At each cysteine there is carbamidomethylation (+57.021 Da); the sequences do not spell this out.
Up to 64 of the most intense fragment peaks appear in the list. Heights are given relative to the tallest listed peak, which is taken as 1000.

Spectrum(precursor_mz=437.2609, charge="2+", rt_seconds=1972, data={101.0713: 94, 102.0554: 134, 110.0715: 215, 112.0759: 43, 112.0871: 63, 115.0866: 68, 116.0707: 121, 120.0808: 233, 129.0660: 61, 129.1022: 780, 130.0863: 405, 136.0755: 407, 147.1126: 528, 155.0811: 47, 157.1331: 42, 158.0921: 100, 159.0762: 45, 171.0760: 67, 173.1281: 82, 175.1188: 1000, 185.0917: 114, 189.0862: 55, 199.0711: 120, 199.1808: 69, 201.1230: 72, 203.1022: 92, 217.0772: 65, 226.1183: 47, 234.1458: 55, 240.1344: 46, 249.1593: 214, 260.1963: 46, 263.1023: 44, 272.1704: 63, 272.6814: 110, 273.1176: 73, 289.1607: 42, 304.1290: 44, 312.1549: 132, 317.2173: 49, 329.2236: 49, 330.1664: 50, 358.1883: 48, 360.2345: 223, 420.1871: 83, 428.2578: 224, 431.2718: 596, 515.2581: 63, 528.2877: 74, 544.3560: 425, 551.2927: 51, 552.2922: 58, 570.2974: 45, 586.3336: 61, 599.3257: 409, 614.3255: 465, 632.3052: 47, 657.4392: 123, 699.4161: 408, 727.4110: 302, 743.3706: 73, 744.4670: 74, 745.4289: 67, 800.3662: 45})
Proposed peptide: ESLLAGKR (very high, 99%)
Elemental formula: C37H68N12O12 | Calculated mass: 872.5080 Da | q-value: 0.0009 | Measured neutral mass: 872.507 Da
Peak labels: a1 = 102.0554; immonium R-17 = 112.0871; y1-17 = 158.0921; y1 = 175.1188; a2 = 189.0862; b2-18 = 199.0711; y5(2+) = 272.6814; b3-18 = 312.1549; y6(2+) = 329.2236; b3 = 330.1664; y3 = 360.2345; p-18(2+) = 428.2578; y4 = 431.2718; y5 = 544.3560; y6 = 657.4392; y7 = 744.4670

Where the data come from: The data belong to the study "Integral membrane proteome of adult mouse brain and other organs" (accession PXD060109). The specimen is from Mus musculus. Recorded for this sample: genotype: wild type; material: lung; extract: integral membrane fraction (carbonate-extracted); time: adult. Protease: trypsin.